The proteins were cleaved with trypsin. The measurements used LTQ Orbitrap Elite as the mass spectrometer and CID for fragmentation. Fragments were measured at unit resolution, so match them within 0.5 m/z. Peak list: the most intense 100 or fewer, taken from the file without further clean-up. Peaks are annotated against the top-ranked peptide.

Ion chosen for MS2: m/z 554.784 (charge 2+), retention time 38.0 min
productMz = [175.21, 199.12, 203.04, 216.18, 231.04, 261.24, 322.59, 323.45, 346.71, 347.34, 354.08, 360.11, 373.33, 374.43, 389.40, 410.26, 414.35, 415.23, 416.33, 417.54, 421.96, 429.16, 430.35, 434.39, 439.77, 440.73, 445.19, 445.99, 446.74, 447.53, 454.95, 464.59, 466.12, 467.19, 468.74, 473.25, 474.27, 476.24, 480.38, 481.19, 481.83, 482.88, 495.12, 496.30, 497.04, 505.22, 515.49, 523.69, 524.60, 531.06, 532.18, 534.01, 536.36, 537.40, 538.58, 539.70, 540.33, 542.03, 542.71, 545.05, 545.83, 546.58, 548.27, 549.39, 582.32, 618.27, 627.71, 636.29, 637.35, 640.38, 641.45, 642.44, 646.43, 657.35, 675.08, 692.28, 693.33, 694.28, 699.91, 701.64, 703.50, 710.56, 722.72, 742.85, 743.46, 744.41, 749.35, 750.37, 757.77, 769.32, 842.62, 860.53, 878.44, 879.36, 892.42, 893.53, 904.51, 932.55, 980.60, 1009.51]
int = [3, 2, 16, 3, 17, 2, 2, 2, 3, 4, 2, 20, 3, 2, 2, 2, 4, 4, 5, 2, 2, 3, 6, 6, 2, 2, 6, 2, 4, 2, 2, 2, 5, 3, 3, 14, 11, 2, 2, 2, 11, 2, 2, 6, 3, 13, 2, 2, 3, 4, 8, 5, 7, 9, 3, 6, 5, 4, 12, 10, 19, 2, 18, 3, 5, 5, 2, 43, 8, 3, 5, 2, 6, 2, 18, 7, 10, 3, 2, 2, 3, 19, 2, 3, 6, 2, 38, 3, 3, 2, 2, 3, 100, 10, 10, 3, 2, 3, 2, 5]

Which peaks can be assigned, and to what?
mz,ion
203.04,a2+
231.04,b2+
360.11,b3+
445.19,a4+
473.25,b4+
505.22,y9++
545.83,parent-H2O++
618.27,y6-H2O+
636.29,y6+
637.35,y6+ M+1
657.35,b6-H2O+
749.35,y7+
750.37,y7+ M+1
878.44,y8+
879.36,y8+ M+1
1009.51,y9+

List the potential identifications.
VMEISDSSLK, 99%

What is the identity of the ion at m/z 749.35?
The annotation at m/z 749.35 is y7+, which stands for the last 7 residues (ISDSSLK), charge 1+.

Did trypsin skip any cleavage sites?
Missed cleavages: none.

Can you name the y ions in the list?
y6, y7, y8 and y9.